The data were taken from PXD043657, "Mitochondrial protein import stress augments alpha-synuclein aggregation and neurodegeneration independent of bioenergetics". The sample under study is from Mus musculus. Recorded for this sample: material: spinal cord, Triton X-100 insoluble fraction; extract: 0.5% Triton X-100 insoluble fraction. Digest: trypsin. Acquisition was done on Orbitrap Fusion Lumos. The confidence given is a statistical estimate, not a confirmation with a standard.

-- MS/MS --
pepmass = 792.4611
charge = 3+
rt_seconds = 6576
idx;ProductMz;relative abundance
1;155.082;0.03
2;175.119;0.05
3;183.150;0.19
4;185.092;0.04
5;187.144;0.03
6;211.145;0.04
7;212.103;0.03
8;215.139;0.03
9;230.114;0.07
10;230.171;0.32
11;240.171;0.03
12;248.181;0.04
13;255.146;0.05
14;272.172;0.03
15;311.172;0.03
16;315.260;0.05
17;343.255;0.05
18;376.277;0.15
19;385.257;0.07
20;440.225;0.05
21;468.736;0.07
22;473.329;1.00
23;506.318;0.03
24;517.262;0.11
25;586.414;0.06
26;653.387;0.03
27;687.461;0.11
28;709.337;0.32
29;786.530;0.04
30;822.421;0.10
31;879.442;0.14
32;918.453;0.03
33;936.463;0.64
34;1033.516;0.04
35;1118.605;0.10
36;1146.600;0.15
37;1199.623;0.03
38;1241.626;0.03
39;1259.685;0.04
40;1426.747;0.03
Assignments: 376.28 = y1, 473.33 = y2, 586.41 = y3, 687.46 = y4, 786.53 = y5, 709.34 = b5, 822.42 = b6, 879.44 = b7, 936.46 = b8, 1033.52 = b9, 1146.60 = b10, 1259.69 = b11, 385.26 = y5-NH3^2, 918.45 = b8-H2O, 1118.61 = a10, 155.08 = GP internal, 183.15 = PI-CO internal, 187.14 = IT-CO internal, 211.15 = PI internal, 212.10 = GGP internal, 215.14 = IT internal, 230.11 = TQ internal, 230.17 = cleaved tag
Possible peptides:
  [+229.1629]-GSYGDLGGPIITTQVTIPK[+229.1629] | 0.99
Mods: a TMT 6/10/11-plex tag on the N-terminus and a TMT 6/10/11-plex tag on K19
Calculated mass: 2374.3514 Da
Bonds covered: 12 of 18
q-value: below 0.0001
Protein: Heterogeneous nuclear ribonucleoprotein K (Hnrnpk, P61979)
Residues: 378-396
Residues whose order the peaks leave open: G1-D5, T12-Q14